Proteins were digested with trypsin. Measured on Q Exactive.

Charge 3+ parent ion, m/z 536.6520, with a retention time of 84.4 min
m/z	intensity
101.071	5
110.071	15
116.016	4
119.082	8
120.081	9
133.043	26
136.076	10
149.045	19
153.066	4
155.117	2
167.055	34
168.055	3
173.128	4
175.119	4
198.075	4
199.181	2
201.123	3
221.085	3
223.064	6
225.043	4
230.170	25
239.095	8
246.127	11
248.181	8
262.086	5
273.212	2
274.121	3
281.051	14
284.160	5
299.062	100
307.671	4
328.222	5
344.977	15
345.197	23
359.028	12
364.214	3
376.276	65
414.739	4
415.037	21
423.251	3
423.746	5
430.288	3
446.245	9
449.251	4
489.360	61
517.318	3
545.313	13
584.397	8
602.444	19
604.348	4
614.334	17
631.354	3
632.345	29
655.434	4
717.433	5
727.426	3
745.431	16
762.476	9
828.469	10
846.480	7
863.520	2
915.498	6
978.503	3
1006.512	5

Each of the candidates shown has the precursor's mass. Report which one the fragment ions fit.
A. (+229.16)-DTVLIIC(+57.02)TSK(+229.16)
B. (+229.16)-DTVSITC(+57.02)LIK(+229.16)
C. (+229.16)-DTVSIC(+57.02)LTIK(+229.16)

Option: B; peptide: (+229.16)-DTVSITC(+57.02)LIK(+229.16). Series b and y, matched ions: 4 for A, 12 for B and 8 for C.

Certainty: very high, 99%
Marked peaks:
m/z 133.043: Imm-C(cam)
m/z 230.170: whole tag
m/z 345.197: b(1)
m/z 376.276: y(1)
m/z 446.245: b(2)
m/z 489.360: y(2)
m/z 517.318: a(3)
m/z 545.313: b(3)
m/z 602.444: y(3)
m/z 604.348: a(4)
m/z 614.334: b(4)-H2O
m/z 632.345: b(4)
m/z 717.433: a(5)
m/z 727.426: b(5)-H2O
m/z 745.431: b(5)
m/z 762.476: y(4)
m/z 828.469: b(6)-H2O
m/z 846.480: b(6)
m/z 863.520: y(5)
m/z 1006.512: b(7)